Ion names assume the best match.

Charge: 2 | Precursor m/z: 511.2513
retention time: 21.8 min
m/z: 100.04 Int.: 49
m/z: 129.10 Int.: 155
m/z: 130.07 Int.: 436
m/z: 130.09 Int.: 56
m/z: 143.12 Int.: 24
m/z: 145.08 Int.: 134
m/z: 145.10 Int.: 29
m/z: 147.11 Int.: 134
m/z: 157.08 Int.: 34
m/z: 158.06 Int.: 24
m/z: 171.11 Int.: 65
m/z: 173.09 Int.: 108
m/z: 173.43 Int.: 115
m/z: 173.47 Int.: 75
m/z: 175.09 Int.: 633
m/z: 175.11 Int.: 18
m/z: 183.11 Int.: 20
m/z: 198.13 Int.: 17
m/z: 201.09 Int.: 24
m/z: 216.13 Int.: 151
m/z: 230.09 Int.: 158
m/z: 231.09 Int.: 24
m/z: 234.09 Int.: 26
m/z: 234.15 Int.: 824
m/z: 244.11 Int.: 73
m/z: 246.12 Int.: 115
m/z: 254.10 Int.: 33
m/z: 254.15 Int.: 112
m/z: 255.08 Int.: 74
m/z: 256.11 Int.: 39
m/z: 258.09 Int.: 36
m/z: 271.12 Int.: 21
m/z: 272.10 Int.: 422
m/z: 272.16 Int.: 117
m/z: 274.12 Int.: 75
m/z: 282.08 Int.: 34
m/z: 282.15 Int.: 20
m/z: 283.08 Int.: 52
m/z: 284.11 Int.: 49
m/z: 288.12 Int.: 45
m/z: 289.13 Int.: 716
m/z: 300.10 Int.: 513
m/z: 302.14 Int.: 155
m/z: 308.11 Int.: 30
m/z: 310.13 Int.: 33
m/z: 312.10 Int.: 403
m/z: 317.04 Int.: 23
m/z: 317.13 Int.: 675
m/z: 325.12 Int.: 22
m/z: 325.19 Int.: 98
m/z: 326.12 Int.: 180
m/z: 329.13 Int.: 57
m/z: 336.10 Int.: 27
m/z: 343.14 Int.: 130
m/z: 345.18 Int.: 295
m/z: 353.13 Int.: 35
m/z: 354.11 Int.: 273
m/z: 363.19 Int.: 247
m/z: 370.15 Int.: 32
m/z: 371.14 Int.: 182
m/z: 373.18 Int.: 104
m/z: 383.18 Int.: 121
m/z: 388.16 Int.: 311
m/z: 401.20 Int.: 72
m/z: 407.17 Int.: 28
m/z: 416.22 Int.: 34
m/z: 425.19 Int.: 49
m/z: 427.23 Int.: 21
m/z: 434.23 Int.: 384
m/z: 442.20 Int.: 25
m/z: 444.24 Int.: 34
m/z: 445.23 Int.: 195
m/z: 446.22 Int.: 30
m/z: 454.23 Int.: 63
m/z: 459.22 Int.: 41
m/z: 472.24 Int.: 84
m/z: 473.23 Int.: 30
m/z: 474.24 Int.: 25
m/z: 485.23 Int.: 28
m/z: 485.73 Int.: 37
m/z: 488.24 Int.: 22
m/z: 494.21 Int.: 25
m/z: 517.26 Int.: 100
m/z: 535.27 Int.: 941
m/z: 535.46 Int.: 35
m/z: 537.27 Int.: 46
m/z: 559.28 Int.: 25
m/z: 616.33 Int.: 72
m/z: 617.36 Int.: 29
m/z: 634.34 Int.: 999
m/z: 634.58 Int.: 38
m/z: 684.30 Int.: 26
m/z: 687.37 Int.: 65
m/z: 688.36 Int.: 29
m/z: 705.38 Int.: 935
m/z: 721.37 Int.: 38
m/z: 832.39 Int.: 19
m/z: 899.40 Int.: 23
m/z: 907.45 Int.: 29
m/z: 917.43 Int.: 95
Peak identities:
| m/z | ion |
|---|---|
| 129.10 | y1-18 |
| 130.09 | y1-17 |
| 143.12 | internal AV-28 |
| 145.10 | internal TA-28 |
| 147.11 | y1 |
| 171.11 | internal AV |
| 173.09 | internal TA |
| 216.13 | y2-18 |
| 234.15 | y2 |
| 246.12 | internal W[Oxidation]A-28 |
| 254.15 | internal AVT-18 |
| 272.16 | internal AVT |
| 274.12 | internal W[Oxidation]A |
| 288.12 | internal AES |
| 289.13 | a2 |
| 300.10 | b2-17 |
| 302.14 | internal TAE |
| 317.13 | b2 |
| 345.18 | y3-18 |
| 363.19 | y3 |
| 370.15 | b3-18 |
| 388.16 | b3 |
| 401.20 | internal VTAE |
| 416.22 | y4-18 |
| 434.23 | y4 |
| 445.23 | y8-18^2+ |
| 454.23 | y8^2+ |
| 474.24 | internal W[Oxidation]AVT |
| 517.26 | y5-18 |
| 535.27 | y5 |
| 616.33 | y6-18 |
| 634.34 | y6 |
| 687.37 | y7-18 |
| 705.38 | y7 |
| 907.45 | y8 |
Suggested sequence: NW[Oxidation]AVTAESK, probability 90%
PTMs: oxidation on W2; Formula: C44H68N12O16; Calculated mass: 1020.4876 Da; Explained intensity: 63%; Bond coverage: 8 of 8; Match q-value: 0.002; Species: Fusobacterium nucleatum; Precursor neutral mass: 1020.488 Da; Order taken from the database: none

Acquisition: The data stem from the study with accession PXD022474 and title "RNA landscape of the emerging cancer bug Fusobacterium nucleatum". Sample species: Fusobacterium nucleatum subsp. nucleatum ATCC 23726. Proteins alkylated, acetone precipitated and trypsin digested; peptides desalted and analysed by nano LC-MS/MS on an Orbitrap Fusion with PicoView ion source. Peptides were generated by digestion with trypsin. Measured on Orbitrap Fusion (HCD).